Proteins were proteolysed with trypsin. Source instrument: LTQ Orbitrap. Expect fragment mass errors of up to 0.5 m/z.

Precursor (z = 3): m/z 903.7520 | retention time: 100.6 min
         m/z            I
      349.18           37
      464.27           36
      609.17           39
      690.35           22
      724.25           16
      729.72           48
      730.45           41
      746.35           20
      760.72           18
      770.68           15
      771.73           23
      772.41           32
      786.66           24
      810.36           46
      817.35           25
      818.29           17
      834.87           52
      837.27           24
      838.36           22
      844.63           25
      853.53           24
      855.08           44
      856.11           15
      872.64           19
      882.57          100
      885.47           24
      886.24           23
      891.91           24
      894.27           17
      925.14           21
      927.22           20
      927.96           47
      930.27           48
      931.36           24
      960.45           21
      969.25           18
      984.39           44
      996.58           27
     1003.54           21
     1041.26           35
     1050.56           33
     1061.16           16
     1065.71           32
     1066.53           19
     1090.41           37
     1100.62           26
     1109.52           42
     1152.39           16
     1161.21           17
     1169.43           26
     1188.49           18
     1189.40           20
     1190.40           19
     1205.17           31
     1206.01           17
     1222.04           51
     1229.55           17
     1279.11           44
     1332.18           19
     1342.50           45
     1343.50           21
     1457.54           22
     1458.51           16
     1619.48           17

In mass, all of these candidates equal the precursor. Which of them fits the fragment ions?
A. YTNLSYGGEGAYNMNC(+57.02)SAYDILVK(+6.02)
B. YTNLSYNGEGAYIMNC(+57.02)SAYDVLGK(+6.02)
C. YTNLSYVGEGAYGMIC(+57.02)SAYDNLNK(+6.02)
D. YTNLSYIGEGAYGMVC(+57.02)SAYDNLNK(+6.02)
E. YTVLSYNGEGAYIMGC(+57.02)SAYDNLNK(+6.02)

D. Matches (b and y ions) = 7 for A, 8 for B, 8 for C, 16 for D and 5 for E.

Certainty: very high, 99%
Peak labels: y5 = 609.17, b6-H2O = 724.25, b14^2 = 760.72, y13^2 = 770.68, y6 = 772.41, b15^2 = 810.36, y15^2 = 834.87, b7-H2O = 837.27, b7 = 855.08, b7 13C = 856.11, b8-H2O = 894.27, y17^2 = 927.96, y8 = 930.27, y8 13C = 931.36, b18-H2O^2 = 960.45, b18^2 = 969.25, y18^2 = 984.39, b9 = 1041.26, b19^2 = 1050.56, y19^2 = 1065.71, y9 = 1090.41, y20^2 = 1109.52, b11-NH3 = 1152.39, b11 = 1169.43, y10 = 1189.40, y10 13C = 1190.40, b22^2 = 1222.04, b23^2 = 1279.11, b15 = 1619.48